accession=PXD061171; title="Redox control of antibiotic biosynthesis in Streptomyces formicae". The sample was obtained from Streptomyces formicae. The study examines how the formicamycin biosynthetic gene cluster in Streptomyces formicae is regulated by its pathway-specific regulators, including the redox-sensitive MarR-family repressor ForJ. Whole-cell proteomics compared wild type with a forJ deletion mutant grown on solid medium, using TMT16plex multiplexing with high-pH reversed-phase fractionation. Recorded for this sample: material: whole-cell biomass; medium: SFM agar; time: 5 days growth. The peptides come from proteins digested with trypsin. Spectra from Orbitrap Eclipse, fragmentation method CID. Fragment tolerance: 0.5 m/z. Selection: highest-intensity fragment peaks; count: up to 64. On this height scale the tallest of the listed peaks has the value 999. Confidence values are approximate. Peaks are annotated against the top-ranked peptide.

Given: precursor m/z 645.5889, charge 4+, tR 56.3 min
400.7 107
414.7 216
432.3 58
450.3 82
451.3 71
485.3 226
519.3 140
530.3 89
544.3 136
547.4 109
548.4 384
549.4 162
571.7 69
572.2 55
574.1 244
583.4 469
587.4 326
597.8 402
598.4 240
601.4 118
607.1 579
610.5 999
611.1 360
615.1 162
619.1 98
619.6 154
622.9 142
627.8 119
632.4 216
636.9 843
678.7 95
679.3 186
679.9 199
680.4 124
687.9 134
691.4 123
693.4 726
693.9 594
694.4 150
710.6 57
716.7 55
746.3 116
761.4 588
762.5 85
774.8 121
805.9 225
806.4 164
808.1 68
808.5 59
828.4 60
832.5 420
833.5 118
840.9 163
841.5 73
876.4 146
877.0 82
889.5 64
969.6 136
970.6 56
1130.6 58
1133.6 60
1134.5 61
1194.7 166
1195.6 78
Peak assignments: 432.3 (y4+), 519.3 (y5+ +S), 632.4 (y6+ +L), 761.4 (y7+ +E), 832.5 (y8+ +A), 969.6 (y9+ +H), 485.3 (y9++), 1194.7 (y11+ +PQ), 597.8 (y11++), 840.9 (y15++), 876.4 (y16++ +A), 547.4 (b2+ +[TMTpro]-IE), 691.4 (b4+ +SG), 828.4 (b5+ +H), 414.7 (b5++), 450.3 (b6++ +A), 587.4 (b8++ +C[Carbamidomethyl]N), 636.9 (b9++ +V), 693.4 (b10++ +I), 805.9 (b12++ +PQ), 583.4 (b13+++ +H), 607.1 (b14+++ +A), 687.9 (b16+++ +EL), 762.5 (y7+ iso1), 833.5 (y8+ iso1), 970.6 (y9+ iso1), 1195.6 (y11+ iso1)
Best hit: [TMTpro]-IESGHAC[Carbamidomethyl]NVIPQHAELSGTVR (prob. 99%)
Error: +0.7 ppm; Cleavages seen: 13 of 20; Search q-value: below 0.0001; Order not shown by the fragments: I1-E2, S3-G4, C7-N8, P11-Q12, G18-R21